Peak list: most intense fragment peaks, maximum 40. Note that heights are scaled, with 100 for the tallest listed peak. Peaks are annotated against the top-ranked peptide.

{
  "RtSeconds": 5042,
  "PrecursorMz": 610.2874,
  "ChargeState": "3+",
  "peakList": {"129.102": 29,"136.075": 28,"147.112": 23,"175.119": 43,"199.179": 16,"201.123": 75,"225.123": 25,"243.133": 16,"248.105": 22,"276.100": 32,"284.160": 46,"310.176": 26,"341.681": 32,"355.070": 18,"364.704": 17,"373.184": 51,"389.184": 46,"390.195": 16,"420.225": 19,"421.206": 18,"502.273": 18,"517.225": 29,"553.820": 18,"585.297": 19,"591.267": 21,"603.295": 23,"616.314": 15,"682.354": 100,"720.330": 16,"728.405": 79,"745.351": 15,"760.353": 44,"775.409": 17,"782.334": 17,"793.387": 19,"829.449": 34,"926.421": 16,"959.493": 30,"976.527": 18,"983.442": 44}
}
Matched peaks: 147.112 (y1), 310.176 (y2), 585.297 (y4), 682.354 (y5), 341.681 (y5++), 926.421 (y7), 983.442 (y8), 276.100 (b2), 389.184 (b3), 616.314 (b5), 745.351 (b6), 129.102 (y1-H2O), 420.225 (y3-H2O), 421.206 (y3-NH3), 793.387 (y6-H2O), 248.105 (a2), 373.184 (int PFQ), 136.075 (immonium Y)
Sequence: TC[Propionamide]LLNETGDEPFQYK
Confidence: 99%
Modifications: propionamide on C2; Chemical formula: C80H121N19O28S; Monoisotopic mass: 1827.8349 Da; Mass error: +3.0 ppm; Share of listed intensity explained: 47%; Bonds covered: 10 of 14; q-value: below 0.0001; Order taken from the database: T1-C2, L4-N5, D9-E10, F12-Q13

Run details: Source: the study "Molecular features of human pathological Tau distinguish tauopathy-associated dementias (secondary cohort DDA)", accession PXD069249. In terms of species, the sample is from Homo sapiens. Pathological Tau was isolated from post-mortem brain tissue of people with different tauopathies to find disease-specific molecular features. This subset compares progressive supranuclear palsy, corticobasal degeneration and Pick's disease in one brain region (Brodmann area 39). Experimental condition: material: brain tissue, Brodmann area 39; extract: sarkosyl-insoluble fraction; clinical group: progressive supranuclear palsy. The enzyme used for digestion was trypsin. Fragment spectra were generated by HCD and measured on Q Exactive HF.